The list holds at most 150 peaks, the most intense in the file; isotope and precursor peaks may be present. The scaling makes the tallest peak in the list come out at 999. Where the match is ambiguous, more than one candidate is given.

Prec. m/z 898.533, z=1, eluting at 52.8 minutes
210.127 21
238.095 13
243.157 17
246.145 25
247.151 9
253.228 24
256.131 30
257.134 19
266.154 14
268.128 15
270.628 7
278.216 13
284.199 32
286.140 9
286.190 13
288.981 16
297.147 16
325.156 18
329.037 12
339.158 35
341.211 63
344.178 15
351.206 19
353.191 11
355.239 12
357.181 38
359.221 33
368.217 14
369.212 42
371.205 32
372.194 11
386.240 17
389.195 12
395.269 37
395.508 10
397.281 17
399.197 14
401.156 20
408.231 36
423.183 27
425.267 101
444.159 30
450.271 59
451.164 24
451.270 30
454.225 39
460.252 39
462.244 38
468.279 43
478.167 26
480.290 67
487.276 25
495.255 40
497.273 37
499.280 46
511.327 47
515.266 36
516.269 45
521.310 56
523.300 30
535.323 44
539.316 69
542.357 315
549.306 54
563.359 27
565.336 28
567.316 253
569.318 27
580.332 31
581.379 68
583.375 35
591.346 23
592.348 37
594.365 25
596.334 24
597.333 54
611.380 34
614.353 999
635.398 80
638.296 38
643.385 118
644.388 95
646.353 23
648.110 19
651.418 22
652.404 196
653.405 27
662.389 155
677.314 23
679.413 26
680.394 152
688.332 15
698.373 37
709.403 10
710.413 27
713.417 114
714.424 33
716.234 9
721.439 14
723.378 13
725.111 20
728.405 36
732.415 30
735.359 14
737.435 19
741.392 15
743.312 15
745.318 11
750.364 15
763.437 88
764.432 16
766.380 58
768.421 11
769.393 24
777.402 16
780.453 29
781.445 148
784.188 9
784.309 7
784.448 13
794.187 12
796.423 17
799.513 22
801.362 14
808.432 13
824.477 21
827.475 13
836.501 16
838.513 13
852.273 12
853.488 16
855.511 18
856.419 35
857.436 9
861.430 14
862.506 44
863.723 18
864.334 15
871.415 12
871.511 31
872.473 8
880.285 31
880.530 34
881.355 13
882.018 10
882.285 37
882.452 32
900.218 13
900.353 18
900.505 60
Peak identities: 256.131 = b3, 268.128 = int. PST-H2O, 286.140 = int. PST, 339.158 = b4-H2O, 357.181 = b4, 454.225 = b5, 539.316 = a6, 542.357 = y5, 549.306 = b6-H2O, 567.316 = b6, 643.385 = y6, 644.388 = y6 iso1, 652.404 = a7, 653.405 = a7 iso1, 662.389 = b7-H2O, 680.394 = b7, 763.437 = b8-H2O, 764.432 = b8-H2O iso1, 781.445 = b8, 827.475 = y8, 880.530 = parent-H2O
Ranking:
#1 APSTPLLTV - confident, 98%
Mods: none
Formula: C41H71N9O13
Cleavages seen: 7 of 8
Protein: Eukaryotic translation initiation factor 2A (EIF2A, Q9BY44)
Organism: Homo sapiens
Precursor neutral mass: 897.526 Da

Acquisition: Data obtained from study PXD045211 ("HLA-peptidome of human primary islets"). In terms of species, the sample is from Homo sapiens. The study asks how interferon-alpha changes the HLA class I peptide repertoire presented by pancreatic beta cells, relevant to type 1 diabetes. This dataset holds the validation arm: HLA-I-bound peptides eluted from untreated primary human islet preparations from two non-diabetic donors, each injected twice. Islets lysed by bead beating in IGEPAL buffer; HLA-I complexes immunoprecipitated with W6/32 beads, peptides acid-eluted, 5 kDa filtered, C18 cleaned; nanoElute Aurora C18 60 min gradient on timsTOF SCP, DDA-PASEF. Sample details: material: pancreatic islets; clinical group: non-diabetic donor; treatment: none (untreated); extract: HLA class I-bound peptides (W6/32 immunoprecipitation). The workflow contained no protease digestion step. Instrument used: timsTOF SCP.